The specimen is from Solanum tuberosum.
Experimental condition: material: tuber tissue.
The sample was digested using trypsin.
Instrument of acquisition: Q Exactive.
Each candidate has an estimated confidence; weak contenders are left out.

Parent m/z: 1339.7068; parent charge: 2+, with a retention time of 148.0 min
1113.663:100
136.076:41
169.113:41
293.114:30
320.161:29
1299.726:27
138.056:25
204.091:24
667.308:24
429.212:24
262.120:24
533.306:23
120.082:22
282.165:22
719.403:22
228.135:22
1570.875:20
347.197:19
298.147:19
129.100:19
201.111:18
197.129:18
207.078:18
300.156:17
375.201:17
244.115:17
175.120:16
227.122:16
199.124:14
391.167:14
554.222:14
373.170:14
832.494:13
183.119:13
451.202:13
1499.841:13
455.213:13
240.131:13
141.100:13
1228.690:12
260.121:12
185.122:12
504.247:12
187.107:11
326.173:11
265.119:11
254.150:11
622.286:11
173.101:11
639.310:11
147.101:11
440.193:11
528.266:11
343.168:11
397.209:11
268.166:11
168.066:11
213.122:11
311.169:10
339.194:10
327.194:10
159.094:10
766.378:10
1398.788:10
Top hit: YEFNLVDGAVATVADPALLSVSVATR
Conf.: almost certain
Modified residues: none | Formula: C120H192N30O39 | Monoisotopic mass: 2677.3963 Da | Precursor mass error: +1.0 ppm | Explained intensity: 44% | Bond coverage: 15 of 25 | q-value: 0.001 | Order taken from the database: Y1-E2, F3-N4, D7-V10, P16-L18, S20-V21, S22-V23, A24-T25
Marked peaks: y11 at 1113.663; imm Y at 136.076; b2 at 293.114; y13 at 1299.726; b5 at 667.308; y5 at 533.306; imm F at 120.082; y7 at 719.403; internal GAV at 228.135; y16 at 1570.875; y3 at 347.197; internal FNL at 375.201; y1 at 175.120; b4 at 554.222; y8 at 832.494; y15 at 1499.841; y12 at 1228.690; internal EFNL at 504.247; a2 at 265.119; a5 at 639.310; internal DPAL at 397.209; b6 at 766.378; y14 at 1398.788